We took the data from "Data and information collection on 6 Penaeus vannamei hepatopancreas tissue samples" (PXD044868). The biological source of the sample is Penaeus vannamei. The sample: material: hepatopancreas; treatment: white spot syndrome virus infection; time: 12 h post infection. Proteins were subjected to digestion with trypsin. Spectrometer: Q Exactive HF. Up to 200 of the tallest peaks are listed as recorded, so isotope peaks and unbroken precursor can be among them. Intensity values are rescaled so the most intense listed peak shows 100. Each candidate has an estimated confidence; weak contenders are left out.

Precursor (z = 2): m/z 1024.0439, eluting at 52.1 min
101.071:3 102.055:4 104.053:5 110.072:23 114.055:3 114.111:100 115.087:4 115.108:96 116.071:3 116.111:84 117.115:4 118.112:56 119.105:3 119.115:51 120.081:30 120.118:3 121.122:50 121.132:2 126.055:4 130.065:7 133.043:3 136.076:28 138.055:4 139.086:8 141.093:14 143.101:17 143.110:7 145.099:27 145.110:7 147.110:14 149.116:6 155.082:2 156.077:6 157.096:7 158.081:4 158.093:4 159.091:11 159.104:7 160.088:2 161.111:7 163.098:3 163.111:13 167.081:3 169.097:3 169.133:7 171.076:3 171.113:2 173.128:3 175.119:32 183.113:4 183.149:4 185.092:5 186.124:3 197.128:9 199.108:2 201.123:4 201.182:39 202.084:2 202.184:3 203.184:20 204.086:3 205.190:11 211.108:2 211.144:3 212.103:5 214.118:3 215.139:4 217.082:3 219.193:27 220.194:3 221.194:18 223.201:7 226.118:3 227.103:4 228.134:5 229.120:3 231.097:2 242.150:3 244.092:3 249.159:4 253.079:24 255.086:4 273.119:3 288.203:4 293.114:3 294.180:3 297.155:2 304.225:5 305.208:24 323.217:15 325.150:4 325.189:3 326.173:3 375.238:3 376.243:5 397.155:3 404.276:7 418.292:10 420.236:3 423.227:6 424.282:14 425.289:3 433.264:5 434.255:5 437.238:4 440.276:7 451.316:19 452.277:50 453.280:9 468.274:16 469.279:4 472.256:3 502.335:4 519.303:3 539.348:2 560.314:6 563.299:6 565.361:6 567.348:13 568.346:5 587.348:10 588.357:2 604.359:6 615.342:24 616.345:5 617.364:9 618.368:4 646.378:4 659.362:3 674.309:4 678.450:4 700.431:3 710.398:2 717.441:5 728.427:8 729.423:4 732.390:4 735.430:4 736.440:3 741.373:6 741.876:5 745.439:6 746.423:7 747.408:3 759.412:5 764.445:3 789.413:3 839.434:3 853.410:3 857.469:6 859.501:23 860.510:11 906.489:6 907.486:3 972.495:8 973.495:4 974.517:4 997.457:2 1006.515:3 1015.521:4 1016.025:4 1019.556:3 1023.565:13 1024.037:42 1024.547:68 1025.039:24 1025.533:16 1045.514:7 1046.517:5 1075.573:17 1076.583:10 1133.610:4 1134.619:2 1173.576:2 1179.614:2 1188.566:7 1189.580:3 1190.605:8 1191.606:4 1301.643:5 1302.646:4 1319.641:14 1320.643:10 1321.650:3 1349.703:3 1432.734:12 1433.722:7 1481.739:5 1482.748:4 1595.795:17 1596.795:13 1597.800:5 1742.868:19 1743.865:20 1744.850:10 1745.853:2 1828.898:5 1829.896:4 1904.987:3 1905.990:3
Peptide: [iTRAQ8plex]-FYIEDTDLSVANSLR [probable]
Modifications: an iTRAQ 8-plex tag on the N-terminus; Calculated monoisotopic mass: 2046.0576 Da; Intensity explained: 52%; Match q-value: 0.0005; Protein match: DNA-directed RNA polymerase II subunit RPB3 (C7M84_017790, A0A423SJA0); Neutral mass: 2046.073 Da
Marked peaks: 102.06 E immonium, 114.11 reporter, 115.11 reporter, 116.11 reporter, 117.12 reporter, 118.11 reporter, 119.11 reporter, 119.12 reporter, 120.12 reporter, 121.12 reporter, 136.08 Y immonium, 158.09 y1-NH3, 175.12 y1, 273.12 internal ANS, 288.20 y2, 375.24 y3, 424.28 a1, 425.29 a1+i, 452.28 b1, 453.28 b1+i, 472.26 y4-NH3, 560.31 y5, 587.35 a2, 588.36 a2+i, 615.34 b2, 616.35 b2+i, 700.43 a3, 728.43 b3, 746.42 y7, 857.47 b4, 859.50 y8, 860.51 y8+i, 972.50 b5, 973.50 b5+i, 974.52 y9, 1015.52 prec-NH3(2+), 1016.03 prec-NH3(2+)+i, 1024.04 prec(2+), 1024.55 prec(2+)+i, 1075.57 y10, 1076.58 y10+i, 1173.58 y11-NH3, 1188.57 b7, 1190.61 y11, 1191.61 y11+i, 1301.64 b8, 1302.65 b8+i, 1319.64 y12, 1320.64 y12+i, 1321.65 y12+2i, 1432.73 y13, 1595.80 y14, 1596.80 y14+i, 1597.80 y14+2i, 1742.87 b13-NH3, 1743.87 b13-NH3+i